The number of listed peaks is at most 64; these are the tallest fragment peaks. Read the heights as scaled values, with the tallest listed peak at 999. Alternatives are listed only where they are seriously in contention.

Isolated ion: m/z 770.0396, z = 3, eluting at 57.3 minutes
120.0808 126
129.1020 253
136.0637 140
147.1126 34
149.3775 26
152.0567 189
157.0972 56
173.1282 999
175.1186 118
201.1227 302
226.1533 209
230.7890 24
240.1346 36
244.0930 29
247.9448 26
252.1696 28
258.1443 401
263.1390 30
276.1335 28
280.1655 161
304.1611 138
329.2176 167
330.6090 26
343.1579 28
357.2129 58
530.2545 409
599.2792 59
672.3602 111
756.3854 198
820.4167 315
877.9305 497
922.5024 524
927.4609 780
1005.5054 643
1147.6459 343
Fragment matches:
mz,ion
173.1282,a2
927.4609,y16-H3PO4(2+)
1005.5054,y18-H3PO4(2+)
922.5024,y8-H3PO4
877.9305,y15-H3PO4(2+)
530.2545,y4
258.1443,b3
1147.6459,y10-H3PO4
820.4167,y14-H3PO4(2+)
201.1227,b2
129.1020,int(GV-CO)
226.1533,int(PK)
756.3854,b8
329.2176,a4
304.1611,y2
120.0808,Imm-F
175.1186,y1
599.2792,y5-H3PO4
357.2129,b4
157.0972,int(GV)
240.1346,b3-H2O
244.0930,int(DQ)
343.1579,int(VDQ)
Ranked matches: {"SIGVVDQGC(+57.02)FPKPLLS(+79.97)PEER": "high, 99%"}
Chemical formula: C98H159N26O34PS
Error: -0.0 ppm
Cleavages seen: 7 of 19
Protein match: Rho GTPase-activating protein 29 (ARHGAP29, Q52LW3)
Taxon: Homo sapiens
Precursor neutral mass: 2307.097 Da
Residues the ladder does not order: S1-I2, V5-G8, C9-S16, P17-E18

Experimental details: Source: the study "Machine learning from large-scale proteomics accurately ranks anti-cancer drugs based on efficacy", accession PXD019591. Taxon: Homo sapiens. Sample conditions: material: cancer cell line. Digestion: trypsin. Acquisition instrument: Q Exactive Plus.